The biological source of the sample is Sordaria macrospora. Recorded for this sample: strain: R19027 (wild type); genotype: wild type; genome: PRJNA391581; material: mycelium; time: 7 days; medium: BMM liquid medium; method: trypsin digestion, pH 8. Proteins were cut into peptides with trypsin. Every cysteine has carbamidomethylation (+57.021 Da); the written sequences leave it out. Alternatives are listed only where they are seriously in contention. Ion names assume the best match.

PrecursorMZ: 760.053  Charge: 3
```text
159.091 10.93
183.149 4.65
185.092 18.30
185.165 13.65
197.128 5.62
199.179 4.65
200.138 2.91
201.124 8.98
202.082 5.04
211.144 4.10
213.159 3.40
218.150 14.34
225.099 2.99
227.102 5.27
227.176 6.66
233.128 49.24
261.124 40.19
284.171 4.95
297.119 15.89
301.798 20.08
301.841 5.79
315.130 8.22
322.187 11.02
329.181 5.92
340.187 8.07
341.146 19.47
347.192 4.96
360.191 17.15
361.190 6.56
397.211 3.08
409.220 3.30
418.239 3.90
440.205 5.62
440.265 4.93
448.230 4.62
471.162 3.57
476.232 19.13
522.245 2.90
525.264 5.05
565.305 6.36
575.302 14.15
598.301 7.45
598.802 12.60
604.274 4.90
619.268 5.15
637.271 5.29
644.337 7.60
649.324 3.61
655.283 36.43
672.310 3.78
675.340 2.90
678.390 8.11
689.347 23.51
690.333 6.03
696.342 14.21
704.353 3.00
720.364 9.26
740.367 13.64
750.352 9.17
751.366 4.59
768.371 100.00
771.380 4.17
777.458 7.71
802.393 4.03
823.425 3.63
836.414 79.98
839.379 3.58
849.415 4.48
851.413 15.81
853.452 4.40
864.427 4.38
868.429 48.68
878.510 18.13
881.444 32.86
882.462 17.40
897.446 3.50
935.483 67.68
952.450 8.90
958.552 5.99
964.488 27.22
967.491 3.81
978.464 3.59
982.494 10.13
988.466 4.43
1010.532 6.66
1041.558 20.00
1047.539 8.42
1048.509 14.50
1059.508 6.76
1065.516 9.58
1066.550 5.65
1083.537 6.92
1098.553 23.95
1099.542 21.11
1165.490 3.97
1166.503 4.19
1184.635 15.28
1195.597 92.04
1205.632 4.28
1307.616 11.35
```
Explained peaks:
- y2, 218.15
- y3, 347.19
- y4, 476.23
- y5, 575.30
- y6, 689.35
- y7, 836.41
- y8, 935.48
- y9, 1098.55
- y10, 1195.60
- y10^2, 598.30
- b3, 322.19
- b4, 409.22
- b6, 655.28
- b7, 768.37
- b8, 881.44
- b9, 982.49
- b10, 1083.54
- y2-18, 200.14
- y2-17, 201.12
- y3-18, 329.18
- y6-17, 672.31
- b5-18, 522.25
- b6-18, 637.27
- b7-18, 750.35
- b9-18, 964.49
- internal LL-28, 199.18
- internal HS, 225.10
- internal LL, 227.18
- internal PY-28, 233.13
- internal PY, 261.12
- internal PYV, 360.19
- internal VFN, 361.19
- internal HSMD, 471.16
Proposed sequence: LAHSMDLLTTPYVFNVEEAK (confidence 0.99)
Modifications: none | Molecular formula: C103H160N24O32S | Monoisotopic mass: 2277.1351 Da | Share of listed intensity explained: 56% | Source protein: TIM-barrel domain-containing protein (SMACR_01552, A0A8S9A5B7) | Species: Sordaria macrospora | Observed mass: 2277.137 Da